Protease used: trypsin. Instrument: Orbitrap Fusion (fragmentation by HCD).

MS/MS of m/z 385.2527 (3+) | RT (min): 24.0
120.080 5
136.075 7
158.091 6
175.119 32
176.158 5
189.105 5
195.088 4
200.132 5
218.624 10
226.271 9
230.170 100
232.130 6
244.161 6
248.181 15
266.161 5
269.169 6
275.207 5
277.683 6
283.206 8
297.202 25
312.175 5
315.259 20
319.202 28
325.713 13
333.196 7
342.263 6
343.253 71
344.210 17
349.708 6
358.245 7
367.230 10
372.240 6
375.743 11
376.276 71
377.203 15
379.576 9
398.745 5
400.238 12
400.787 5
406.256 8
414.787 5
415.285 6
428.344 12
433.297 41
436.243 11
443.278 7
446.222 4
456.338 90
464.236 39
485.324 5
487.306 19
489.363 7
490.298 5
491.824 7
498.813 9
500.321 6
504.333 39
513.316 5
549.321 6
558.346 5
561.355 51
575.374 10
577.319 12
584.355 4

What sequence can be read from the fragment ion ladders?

The neutral mass of the precursor (m/z 385.2527, 3+) is 1152.736 Da.

y ions read from the C-terminal end; the starting point is water plus a proton (19.018):
y1 376.276: +357.258 = K(+229.16)
y2 433.297: +57.021 = G
y3 504.333: +71.036 = A
y4 561.355: +57.022 = G
The gap from the last y ion to the whole peptide (MH+) is 592.39, which corresponds to unidentified residues

b ladder, starting at 1.007 for a proton, read from the N-terminus:
b1 343.253: +342.246 = L/I with the terminal +229.16
b2 456.338: +113.085 = L/I

Across the two ladders, b 456.338 to the complement of y 561.355: 137.06 = H

Record: peptide [TMT6plex]-IIHGAGK[TMT6plex], matched; mass 1152.738 Da, calculated. The masses do not tell L from I, so that choice is not read from the ladders.

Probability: 0.99
Fragment matches: cleaved tag (230.170) | b2 (456.338) | b1 (343.253) | y1 (376.276) | y4 (561.355) | y2 (433.297) | y3 (504.333) | b3^2 (297.202) | a1 (315.259) | y3-17 (487.306) | b4^2 (325.713) | a2 (428.344) | precursor-17^3 (379.576) | y6^2 (406.256) | y2-18 (415.285) | y5^2 (349.708) | HG internal (195.088)